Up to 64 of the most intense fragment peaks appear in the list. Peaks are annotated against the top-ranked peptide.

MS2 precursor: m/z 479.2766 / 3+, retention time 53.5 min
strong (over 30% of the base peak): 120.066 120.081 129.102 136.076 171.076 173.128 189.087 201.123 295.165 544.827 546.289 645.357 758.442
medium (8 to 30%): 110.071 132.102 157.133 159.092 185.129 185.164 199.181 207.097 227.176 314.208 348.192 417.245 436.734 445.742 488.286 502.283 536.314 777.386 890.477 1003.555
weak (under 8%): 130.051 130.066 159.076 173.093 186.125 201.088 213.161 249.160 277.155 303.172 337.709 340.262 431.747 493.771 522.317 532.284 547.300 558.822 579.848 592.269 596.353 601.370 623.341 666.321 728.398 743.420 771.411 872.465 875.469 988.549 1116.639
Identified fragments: 120.066: y1; 207.097: y2; 592.269: b5; 777.386: b7; 890.477: b8; 445.742: b8++; 1003.555: b9; 502.283: b9++; 1116.639: b10; 558.822: b10++; 189.087: y2-H2O; 645.357: y12-H2O++; 872.465: b8-H2O; 436.734: b8-H2O++; 493.771: b9-NH3++; 314.208: int. LIS; 340.262: int. LIL; 120.081: imm. F
Peptide candidates:
  KFSNDGKLILIST, 0.99
PTMs: none
Chemical formula: C65H110N16O20
Precursor error: -0.2 ppm
Explained intensity: 27%
Bond coverage: 7 of 12
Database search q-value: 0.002
Neutral mass: 1434.808 Da

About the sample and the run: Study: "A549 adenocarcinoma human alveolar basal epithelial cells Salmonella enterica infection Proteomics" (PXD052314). Species in the dataset: Escherichia coli and Homo sapiens. The sample: strain: A549; material: cells. No enzymatic digestion preceded the measurement of these peptides. Setup: Orbitrap Exploris 480, HCD.